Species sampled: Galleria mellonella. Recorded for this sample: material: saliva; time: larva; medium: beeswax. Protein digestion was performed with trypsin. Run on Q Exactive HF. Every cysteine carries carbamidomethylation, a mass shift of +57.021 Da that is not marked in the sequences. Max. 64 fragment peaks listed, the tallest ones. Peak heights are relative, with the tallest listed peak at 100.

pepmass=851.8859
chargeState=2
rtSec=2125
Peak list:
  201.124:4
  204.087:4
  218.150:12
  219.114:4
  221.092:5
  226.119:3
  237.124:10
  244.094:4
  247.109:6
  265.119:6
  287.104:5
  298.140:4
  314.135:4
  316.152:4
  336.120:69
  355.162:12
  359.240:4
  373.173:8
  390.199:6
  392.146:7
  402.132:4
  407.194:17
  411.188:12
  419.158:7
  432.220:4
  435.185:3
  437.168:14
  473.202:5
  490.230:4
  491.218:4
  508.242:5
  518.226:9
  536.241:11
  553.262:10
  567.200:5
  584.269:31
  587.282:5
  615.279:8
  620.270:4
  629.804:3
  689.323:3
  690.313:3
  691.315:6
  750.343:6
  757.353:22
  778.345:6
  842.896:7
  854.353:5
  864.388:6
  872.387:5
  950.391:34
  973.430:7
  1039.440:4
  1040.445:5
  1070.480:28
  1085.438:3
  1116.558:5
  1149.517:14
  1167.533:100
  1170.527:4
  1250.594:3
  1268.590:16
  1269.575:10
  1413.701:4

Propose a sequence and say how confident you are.
YGDVTPPTDGFYGDAK (firm)

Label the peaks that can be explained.
201.124 = y2-NH3 | 218.150 = y2 | 221.092 = b2 | 244.094 = internal GDA | 314.135 = internal PTD | 316.152 = y3-NH3 | 336.120 = b3 | 373.173 = y4-NH3 | 390.199 = y4 | 407.194 = a4 | 411.188 = internal PPTD | 435.185 = b4 | 508.242 = a5 | 518.226 = b5-H2O | 536.241 = b5 | 553.262 = y5 | 584.269 = y11^2+ | 615.279 = b6-H2O | 757.353 = y7 | 872.387 = y8 | 973.430 = y9 | 1070.480 = y10 | 1149.517 = y11-H2O | 1167.533 = y11 | 1268.590 = y12